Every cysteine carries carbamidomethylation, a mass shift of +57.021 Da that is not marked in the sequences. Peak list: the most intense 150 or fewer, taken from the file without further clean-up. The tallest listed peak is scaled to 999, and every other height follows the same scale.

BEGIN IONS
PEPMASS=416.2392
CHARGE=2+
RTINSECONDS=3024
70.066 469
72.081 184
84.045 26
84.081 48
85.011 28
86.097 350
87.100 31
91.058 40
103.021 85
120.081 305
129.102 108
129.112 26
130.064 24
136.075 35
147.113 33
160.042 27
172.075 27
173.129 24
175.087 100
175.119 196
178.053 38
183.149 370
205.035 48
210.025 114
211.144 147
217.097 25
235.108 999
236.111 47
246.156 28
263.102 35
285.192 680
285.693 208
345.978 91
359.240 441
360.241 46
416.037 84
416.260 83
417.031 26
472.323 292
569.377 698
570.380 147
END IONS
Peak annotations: 175.119 -> y1 +R; 246.156 -> y2 +A; 359.240 -> y3 +L; 472.323 -> y4 +I; 569.377 -> y5 +P; 285.192 -> y5²⁺; 263.102 -> b2 +DF; 235.108 -> a2; 183.149 -> int. PI-CO; 211.144 -> int. PI; 70.066 -> imm(P); 86.097 -> imm(L/I); 120.081 -> imm(F); 129.112 -> imm(R); 87.100 -> imm(L/I)+i; 236.111 -> a2+i; 285.693 -> y5²⁺+i; 360.241 -> y3+i; 570.380 -> y5+i
Assignment: DFPILAR [probable]
Modifications: none
Mass error: -1.4 ppm
Bond coverage: 5 of 6
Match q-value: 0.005
Protein match: Cysteine desulfurase (csdB, Q0RH33)
Protein positions: 32-38
Measured neutral mass: 830.464 Da

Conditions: The origin of the sample is Frankia alni. Digestion protease: trypsin. The instrument used was Q Exactive HF.